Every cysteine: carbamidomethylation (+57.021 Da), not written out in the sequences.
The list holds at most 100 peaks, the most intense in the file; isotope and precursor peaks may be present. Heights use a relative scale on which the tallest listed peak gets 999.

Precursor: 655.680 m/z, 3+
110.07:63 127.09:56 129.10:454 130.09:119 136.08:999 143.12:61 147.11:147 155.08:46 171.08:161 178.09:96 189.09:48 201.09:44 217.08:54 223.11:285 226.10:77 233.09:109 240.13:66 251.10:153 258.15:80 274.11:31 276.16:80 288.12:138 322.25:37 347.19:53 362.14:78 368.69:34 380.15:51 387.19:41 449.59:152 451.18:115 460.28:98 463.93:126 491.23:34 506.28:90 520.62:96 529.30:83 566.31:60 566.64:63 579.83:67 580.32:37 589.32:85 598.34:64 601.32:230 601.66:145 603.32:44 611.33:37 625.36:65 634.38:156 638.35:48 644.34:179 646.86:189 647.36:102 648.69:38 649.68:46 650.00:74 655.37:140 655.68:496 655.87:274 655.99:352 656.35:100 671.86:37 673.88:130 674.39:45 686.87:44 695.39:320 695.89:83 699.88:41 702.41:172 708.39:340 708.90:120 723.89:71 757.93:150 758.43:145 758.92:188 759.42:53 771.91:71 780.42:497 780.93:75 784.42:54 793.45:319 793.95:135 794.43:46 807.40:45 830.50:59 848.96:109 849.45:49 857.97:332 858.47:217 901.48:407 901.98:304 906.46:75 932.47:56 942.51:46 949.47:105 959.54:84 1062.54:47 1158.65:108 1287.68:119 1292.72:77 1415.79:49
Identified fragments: 147.11: y1; 276.16: y2; 347.19: y3; 460.28: y4; 589.32: y5; 702.41: y6; 830.50: y7; 959.54: y8; 1158.65: y10; 579.83: y10²⁺; 1287.68: y11; 644.34: y11²⁺; 1415.79: y12; 708.39: y12²⁺; 757.93: y13²⁺; 793.45: y14²⁺; 529.30: y14³⁺; 857.97: y15²⁺; 901.48: y16²⁺; 601.32: y16³⁺; 251.10: b2; 380.15: b3; 451.18: b4; 807.40: b7; 129.10: y1-H2O; 130.09: y1-NH3; 258.15: y2-H2O; 942.51: y8-NH3; 699.88: y12-NH3²⁺; 848.96: y15-H2O²⁺; 849.45: y15-NH3²⁺; 233.09: b2-H2O; 362.14: b3-H2O; 223.11: a2; 649.68: precursor-H2O³⁺; 650.00: precursor-NH3³⁺; 655.68: precursor³⁺; 189.09: int(SE-CO); 201.09: int(EA); 217.08: int(SE); 288.12: int(SEA); 136.08: imm(Y); 580.32: y10²⁺ iso1; 601.66: y16³⁺ iso1; 708.90: y12²⁺ iso1; 758.43: y13²⁺ iso1; 793.95: y14²⁺ iso1; 858.47: y15²⁺ iso1; 901.98: y16²⁺ iso1
Best candidate: YSEAVKEAQEKLELAEK
Confidence in the match: confident, 99%
PTMs: none | Matched intensity: 61% | Bonds covered: 15 of 16 | Order not shown by the fragments: A8-Q9

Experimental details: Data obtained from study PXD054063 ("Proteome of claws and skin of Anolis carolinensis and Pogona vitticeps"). Species in the dataset: Anolis carolinensis and Pogona vitticeps. Sample details: material: back skin. Protease used: trypsin. Instrument and fragmentation method: Orbitrap Exploris 480, HCD.